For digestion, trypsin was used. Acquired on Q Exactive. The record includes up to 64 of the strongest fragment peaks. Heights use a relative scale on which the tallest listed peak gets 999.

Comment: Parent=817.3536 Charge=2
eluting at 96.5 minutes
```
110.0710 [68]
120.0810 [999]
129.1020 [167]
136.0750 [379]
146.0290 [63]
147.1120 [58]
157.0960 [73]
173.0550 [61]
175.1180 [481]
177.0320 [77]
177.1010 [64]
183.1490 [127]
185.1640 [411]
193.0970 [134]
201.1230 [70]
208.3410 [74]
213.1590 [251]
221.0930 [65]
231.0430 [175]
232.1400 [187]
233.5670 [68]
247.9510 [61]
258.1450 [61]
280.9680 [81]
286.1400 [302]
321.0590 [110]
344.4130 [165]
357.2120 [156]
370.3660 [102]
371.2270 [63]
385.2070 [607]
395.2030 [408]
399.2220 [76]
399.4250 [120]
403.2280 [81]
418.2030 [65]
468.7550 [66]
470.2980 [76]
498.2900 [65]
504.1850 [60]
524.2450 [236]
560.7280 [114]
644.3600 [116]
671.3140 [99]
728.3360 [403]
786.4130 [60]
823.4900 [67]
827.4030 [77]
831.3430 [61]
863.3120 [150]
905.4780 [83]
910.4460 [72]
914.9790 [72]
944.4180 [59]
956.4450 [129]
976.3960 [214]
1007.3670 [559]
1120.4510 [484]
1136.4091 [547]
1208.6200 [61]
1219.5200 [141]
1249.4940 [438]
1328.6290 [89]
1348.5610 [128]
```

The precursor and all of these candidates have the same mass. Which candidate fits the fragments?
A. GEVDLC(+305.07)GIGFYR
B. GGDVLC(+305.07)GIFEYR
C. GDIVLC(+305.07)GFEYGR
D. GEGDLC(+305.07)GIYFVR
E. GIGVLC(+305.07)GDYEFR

Answer: C (GDIVLC(+305.07)GFEYGR).

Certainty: probable, 90%
Fragment assignments:
- 120.08: F immonium
- 136.08: Y immonium
- 173.06: b2
- 175.12: y1
- 185.16: int(IV-28)
- 193.10: int(YG-28)
- 213.16: int(IV)
- 221.09: int(YG)
- 232.14: y2
- 258.15: a3
- 286.14: b3
- 357.21: a4
- 385.21: b4
- 395.20: y3
- 470.30: a5
- 498.29: b5
- 524.25: y4
- 671.31: y5
- 728.34: y6
- 1136.41: y7
- 1249.49: y8
- 1348.56: y9